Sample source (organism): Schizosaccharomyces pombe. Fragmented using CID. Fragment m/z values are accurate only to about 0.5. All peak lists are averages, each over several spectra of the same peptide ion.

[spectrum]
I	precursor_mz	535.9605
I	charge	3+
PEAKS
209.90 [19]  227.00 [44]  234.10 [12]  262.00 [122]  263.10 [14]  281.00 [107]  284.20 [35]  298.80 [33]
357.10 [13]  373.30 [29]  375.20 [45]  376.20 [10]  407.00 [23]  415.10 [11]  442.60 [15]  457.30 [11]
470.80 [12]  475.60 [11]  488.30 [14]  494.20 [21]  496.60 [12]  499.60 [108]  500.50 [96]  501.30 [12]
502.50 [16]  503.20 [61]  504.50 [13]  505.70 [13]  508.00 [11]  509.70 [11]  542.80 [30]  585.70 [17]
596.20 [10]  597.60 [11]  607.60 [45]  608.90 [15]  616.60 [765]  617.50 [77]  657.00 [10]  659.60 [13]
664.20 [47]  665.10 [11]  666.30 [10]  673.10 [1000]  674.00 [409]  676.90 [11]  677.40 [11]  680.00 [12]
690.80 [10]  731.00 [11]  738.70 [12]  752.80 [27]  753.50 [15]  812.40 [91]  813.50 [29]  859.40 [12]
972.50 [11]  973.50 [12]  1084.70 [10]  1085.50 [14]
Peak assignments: 373.30 y3, 812.40 y7, 407.00 y7++, 499.60 y9++, 542.80 y10++, 616.60 y11++, 673.10 y12++, 752.80 y13++, 262.00 b2, 375.20 b3, 503.20 b9++, 376.20 b3 isotope, 813.50 y7 isotope
Putative IDs:
  TC[Carbamidomethyl]IFSGKPNIDILK (99%)
Modifications: carbamidomethylation on C2
Chemical formula: C72H120N18O21S
Monoisotopic mass: 1604.8596 Da
Backbone bonds with an ion: 8 of 13
Source protein: Threonine synthase (thrc, Q42598)
Species: Schizosaccharomyces pombe
Residues whose order the peaks leave open: G6-K7, P8-N9, I10-D11, I12-K14